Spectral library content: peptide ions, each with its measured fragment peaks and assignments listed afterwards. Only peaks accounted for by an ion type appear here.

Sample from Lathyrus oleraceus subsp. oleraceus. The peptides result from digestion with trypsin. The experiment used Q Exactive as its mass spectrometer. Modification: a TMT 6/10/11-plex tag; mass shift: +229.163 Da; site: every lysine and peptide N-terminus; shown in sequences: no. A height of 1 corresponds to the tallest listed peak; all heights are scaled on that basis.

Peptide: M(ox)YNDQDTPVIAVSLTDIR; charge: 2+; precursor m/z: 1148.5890
• 112.09/0.025 [Imm-R-NH3]
• 136.08/0.029 [Imm-Y]
• 158.09/0.055 [y1-NH3]
• 175.12/0.265 [y1]
• 230.17/0.486 [intact tag]
• 271.18/0.082 [y2-NH3]
• 288.20/1.000 [y2]
• 310.21/0.043 [internal PVI]
• 330.17/0.015 [internal LTD]
• 377.21/0.065 [b1]
• 381.25/0.048 [internal PVIA]
• 386.20/0.019 [y3-NH3]
• 403.23/0.028 [y3]
• 417.20/0.024 [internal SLTD]
• 476.27/0.082 [b2-CH4SO]
• 487.25/0.013 [y4-NH3]
• 504.28/0.016 [y4]
• 512.27/0.016 [a2]
• 590.31/0.082 [b3-CH4SO]
• 617.36/0.015 [y5]
• 704.39/0.057 [y6]
• 705.34/0.368 [b4-CH4SO]
• 803.46/0.034 [y7]
• 833.40/0.074 [b5-CH4SO]
• 874.50/0.075 [y8]
• 948.43/0.334 [b6-CH4SO]
• 987.59/0.029 [y9]
• 1012.43/0.018 [b6]
• 1049.48/0.180 [b7-CH4SO]
• 1086.65/0.017 [y10]
• 1113.47/0.035 [b7]
• 1183.71/0.185 [y11]
• 1245.60/0.068 [b9-CH4SO]
• 1266.73/0.020 [y12-H2O]
• 1284.75/0.191 [y12]
• 1358.68/0.043 [b10-CH4SO]
• 1399.79/0.036 [y13]
• 1429.72/0.026 [b11-CH4SO]
• 1510.82/0.024 [y14-NH3]
• 1527.84/0.050 [y14]
• 1756.91/0.028 [y16]
• 1944.96/0.015 [b16-CH4SO]
Reliability: 0.99

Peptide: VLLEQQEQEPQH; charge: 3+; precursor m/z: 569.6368
• 110.07/0.205 [Imm-H]
• 156.08/0.530 [y1]
• 198.12/0.044 [internal PQ-CO]
• 209.09/0.031 [internal EP-H2O]
• 226.12/0.183 [internal PQ]
• 227.10/0.018 [internal EP]
• 230.11/0.018 [internal EQ-CO]
• 230.17/0.256 [intact tag]
• 240.10/0.290 [internal EQ-H2O]
• 257.12/0.018 [internal QQ]
• 258.11/0.087 [internal EQ]
• 266.12/0.049 [y2-H2O]
• 267.11/0.139 [y2-NH3]
• 284.14/0.033 [y2]
• 301.24/0.191 [a1]
• 329.24/0.597 [b1]
• 337.15/0.029 [internal QEP-H2O]
• 355.16/0.016 [internal QEP]
• 363.18/0.033 [y3-H2O]
• 364.16/0.022 [y3-NH3]
• 368.16/0.033 [internal EQQ-H2O]
• 381.19/0.321 [y3]
• 386.17/0.013 [internal EQQ]
• 414.33/0.080 [a2]
• 442.32/1.000 [b2]
• 492.22/0.090 [y4-H2O]
• 510.23/0.011 [y4]
• 527.41/0.092 [a3]
• 555.41/0.675 [b3]
• 620.28/0.014 [y5-H2O]
• 621.26/0.045 [y5-NH3]
• 656.45/0.086 [a4]
• 684.45/0.417 [b4]
• 749.32/0.019 [y6-H2O]
• 767.33/0.012 [y6]
• 784.51/0.029 [a5]
• 794.50/0.011 [b5-H2O]
• 812.51/0.083 [b5]
• 878.36/0.012 [y7-NH3]
• 940.57/0.012 [b6]
Reliability: 0.99

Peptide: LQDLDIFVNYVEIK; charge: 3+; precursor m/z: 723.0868
• 120.08/0.310 [Imm-F]
• 136.08/0.123 [Imm-Y]
• 201.12/0.023 [internal DL-CO]
• 214.12/0.030 [internal VN]
• 219.15/0.044 [internal FV-CO]
• 229.12/0.020 [internal DL]
• 230.17/0.150 [intact tag]
• 247.14/0.012 [internal FV]
• 250.12/0.054 [internal NY-CO]
• 278.11/0.024 [internal NY]
• 315.26/0.015 [a1]
• 343.25/0.047 [b1]
• 344.14/0.012 [internal DLD]
• 361.19/0.013 [internal FVN]
• 376.28/0.256 [y1]
• 377.18/0.019 [internal VNY]
• 471.31/0.039 [b2]
• 489.36/0.187 [y2]
• 586.34/0.189 [b3]
• 600.39/0.044 [y3-H2O]
• 618.40/0.192 [y3]
• 699.42/0.062 [b4]
• 717.47/0.143 [y4]
• 814.45/1.000 [b5]
• 880.53/0.026 [y5]
• 899.54/0.037 [a6]
• 927.53/0.373 [b6]
• 994.58/0.030 [y6]
• 1046.61/0.036 [a7]
• 1074.60/0.162 [b7]
• 1173.67/0.023 [b8]
• 1287.71/0.010 [b9]
Reliability: 0.99

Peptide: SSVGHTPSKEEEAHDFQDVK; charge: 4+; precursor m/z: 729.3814
• 110.07/1.000 [Imm-H]
• 120.08/0.076 [Imm-F]
• 167.09/0.044 [internal GH-CO]
• 181.11/0.043 [internal AH-CO]
• 195.09/0.068 [internal GH]
• 209.10/0.070 [internal AH]
• 230.17/0.846 [intact tag]
• 244.09/0.038 [internal QD]
• 253.09/0.169 [internal HD]
• 317.20/0.080 [b1]
• 324.13/0.089 [internal AHD]
• 376.24/0.032 [a2]
• 376.28/0.576 [y1]
• 386.22/0.049 [b2-H2O]
• 404.23/0.238 [b2]
• 475.31/0.112 [a3]
• 475.34/0.685 [y2]
• 487.31/0.087 [internal KE]
• 503.30/0.291 [b3]
• 560.32/0.970 [b4]
• 572.36/0.043 [y3-H2O]
• 590.37/0.437 [y3]
• 669.39/0.249 [a5]
• 671.39/0.103 [internal PSKE]
• 697.38/0.605 [b5]
• 700.42/0.051 [y4-H2O]
• 701.40/0.208 [y4-NH3]
• 718.43/0.236 [y4]
• 734.91/0.065 [b10 2+]
• 770.43/0.099 [a6]
• 798.43/0.376 [b6]
• 800.44/0.137 [internal PSKEE]
• 865.49/0.376 [y5]
• 929.48/0.179 [internal PSKEEE]
• 980.52/0.312 [y6]
• 1597.86/0.333 [b11]
• 1698.91/0.308 [a12]
• 1708.89/0.192 [b12-H2O]
• 1726.90/0.467 [b12]
• 2032.01/0.229 [b15-H2O]
• 2050.02/0.333 [b15]
Reliability: 0.99